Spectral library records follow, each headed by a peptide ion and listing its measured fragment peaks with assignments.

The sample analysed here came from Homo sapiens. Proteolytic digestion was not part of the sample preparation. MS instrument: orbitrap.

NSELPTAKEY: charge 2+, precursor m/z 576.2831
(84.0435,7) "immonium E-H2O"
(84.0813,10) "immonium K-NH3"
(86.0971,25) "immonium L/I"
(87.0557,7) "a(1)"
(88.0396,9)
(97.0288,5)
(102.0554,18) "immonium E"
(110.0711,5)
(120.0569,4)
(120.0809,7)
(129.0655,3)
(129.1020,28)
(136.0614,67)
(136.0750,22) "immonium Y"
(157.0606,8)
(165.0539,6)
(174.0873,17) "a(2)"
(181.0967,5) "int. PT-H2O"
(182.0812,14) "y(1)"
(184.0715,7) "b(2)-H2O"
(185.0554,7) "b(2)-NH3"
(187.1443,11)
(199.1073,4) "int. PT"
(200.1389,17) "int. AK"
(202.0821,59) "b(2)"
(215.1393,5) "int. EL-CO"
(218.0817,6)
(219.4359,3)
(240.1339,5)
(241.1216,4)
(243.0876,4)
(243.1332,3) "int. EL"
(248.0791,7)
(252.1335,9) "int. PTA-H2O"
(270.1437,11) "int. PTA"
(285.0978,22)
(293.1139,9) "y(2)-H2O"
(301.1840,3) "int. TAK"
(313.1140,19) "b(3)-H2O"
(314.0967,12) "b(3)-NH3"
(330.1654,3) "int. SEL"
(331.1243,54) "b(3)"
(380.6042,10)
(398.2398,27) "int. PTAK"
(413.2380,7)
(426.1984,3) "b(4)-H2O"
(427.1855,3) "b(4)-NH3"
(433.1555,8)
(439.2172,17) "y(3)"
(469.6432,11)
(475.9305,3)
(482.6389,4)
(491.6449,5)
(509.2708,17)
(510.2581,11) "y(4)"
(511.3266,3)
(527.2827,29) "int. PTAKE"
(536.7742,12)
(611.2986,5) "y(5)"
(690.3410,7) "y(6)-H2O"
(708.3558,100) "y(6)"
(821.4272,17)
(950.4804,3) "y(8)"
(1047.4938,3)
Estimated probability: 99%

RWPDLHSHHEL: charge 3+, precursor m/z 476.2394
(102.0556,11) "immonium E"
(110.0720,100) "immonium H"
(120.0814,12)
(129.1029,8)
(132.1024,8) "y(1)"
(136.0760,7)
(157.1089,4)
(179.0936,2)
(182.0818,2)
(197.1042,3) "int. HS-CO"
(197.1291,8)
(200.1395,9)
(203.1192,5)
(214.0872,28)
(223.1555,2) "int. LH-CO"
(225.0988,3) "int. HS"
(228.1351,3)
(234.1249,3)
(239.1152,2) "int. HE-CO"
(243.1348,18) "y(2)-H2O"
(249.0990,3) "int. HE-H2O"
(251.1501,7) "int. LH"
(256.1457,2)
(267.1090,8) "int. HE"
(275.1263,3) "int. HH"
(285.1210,3)
(295.1118,15)
(298.1675,2)
(314.6338,3)
(329.1176,7)
(331.1164,3)
(343.1896,4) "b(2)"
(344.1453,6)
(362.1623,6)
(398.2048,15) "y(3)"
(412.1871,7)
(446.7260,3) "b(7)^2+"
(457.2686,2)
(483.2855,8)
(491.2015,4) "int. SHHE"
(535.2612,3) "y(4)"
(538.2393,4) "b(4)-NH3"
(555.2681,82) "b(4)"
(569.7880,5)
(610.3947,3)
(622.2917,11) "y(5)"
(668.3512,21) "b(5)"
(723.4743,7)
(741.3428,6) "y(6)-H2O"
(750.3810,4)
(759.3597,11) "y(6)"
(805.4123,6) "b(6)"
(872.4377,6) "y(7)"
(874.4328,4) "b(7)-H2O"
(892.4432,8) "b(7)"
(906.5587,2)
(950.6027,12)
(983.4917,4)
(1001.5113,12) "a(8)"
(1011.4944,4) "b(8)-H2O"
(1029.5044,21) "b(8)"
(1166.5702,7) "b(9)"
(1313.6165,3)
(1426.7054,19) "parent"
Estimated probability: 99%

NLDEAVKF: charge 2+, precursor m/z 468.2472
(70.0660,13)
(72.0817,9) "immonium V"
(74.0609,2)
(84.0451,3) "immonium E-H2O"
(84.0816,20) "immonium K-NH3"
(86.0973,54) "immonium L/I"
(87.0560,12) "a(1)"
(88.0400,38) "immonium D"
(102.0554,3) "immonium E"
(104.0532,4)
(110.0716,4)
(120.0814,21) "immonium F"
(129.1027,70)
(136.0760,15)
(141.1028,4)
(147.1137,2)
(150.0585,3)
(155.1181,12)
(165.0548,3)
(166.0865,16) "y(1)"
(182.0808,3)
(183.0962,2)
(183.1132,21)
(200.1398,100) "a(2)"
(201.0896,2)
(201.1234,12) "int. LD-CO"
(211.1080,5) "b(2)-NH3"
(217.0825,3) "int. DE-CO"
(228.1343,17) "b(2)"
(228.1709,13) "int. VK"
(229.1182,5) "int. LD"
(245.0775,14) "int. DE"
(249.1601,2)
(277.1544,6) "y(2)-NH3"
(284.1243,2)
(294.1819,50) "y(2)"
(298.1039,2) "int. DEA-H2O"
(300.1548,2) "int. EAV"
(309.1087,5)
(316.1143,47) "int. DEA"
(343.1603,3) "b(3)"
(363.1796,4)
(368.1427,3)
(369.2617,2)
(386.1609,2)
(387.1882,4)
(393.2502,8) "y(3)"
(411.1867,2)
(415.1836,10) "int. DEAV"
(429.1978,3) "int. LDEA"
(438.1498,2)
(439.1831,8)
(451.2202,3)
(464.2889,7) "y(4)"
(509.1868,4)
(526.2140,2) "b(5)-NH3"
(538.2493,4)
(543.2406,2) "b(5)"
(575.3182,5) "y(5)-H2O"
(593.3301,10) "y(5)"
(690.3514,3) "y(6)-H2O"
(708.3557,25) "y(6)"
(831.4226,12)
(933.3441,4)
Estimated probability: 99%